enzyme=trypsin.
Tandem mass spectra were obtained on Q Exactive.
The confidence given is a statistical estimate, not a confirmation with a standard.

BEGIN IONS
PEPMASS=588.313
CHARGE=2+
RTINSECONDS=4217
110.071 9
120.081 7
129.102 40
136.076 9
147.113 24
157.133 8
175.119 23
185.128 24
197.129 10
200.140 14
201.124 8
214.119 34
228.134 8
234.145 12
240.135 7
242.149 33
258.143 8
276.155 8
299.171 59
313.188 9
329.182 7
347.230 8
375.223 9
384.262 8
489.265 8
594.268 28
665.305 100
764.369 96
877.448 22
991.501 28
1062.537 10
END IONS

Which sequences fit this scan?
IANLVASNMSR
Conf.: secure

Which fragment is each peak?
175.119 is y1; 594.268 is y5; 665.305 is y6; 764.369 is y7; 877.448 is y8; 991.501 is y9; 1062.537 is y10; 185.128 is b2; 299.171 is b3; 157.133 is a2; 200.140 is int NL-CO; 228.134 is int NL; 240.135 is int VAS-H2O; 258.143 is int VAS

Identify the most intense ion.
m/z 665.305 is assigned as y6, that is, the last 6 residues (ASNMSR), charge 1+.

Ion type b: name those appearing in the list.
b2 and b3.

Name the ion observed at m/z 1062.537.
m/z 1062.537 represents y10, namely the last 10 residues (ANLVASNMSR), charge 1+.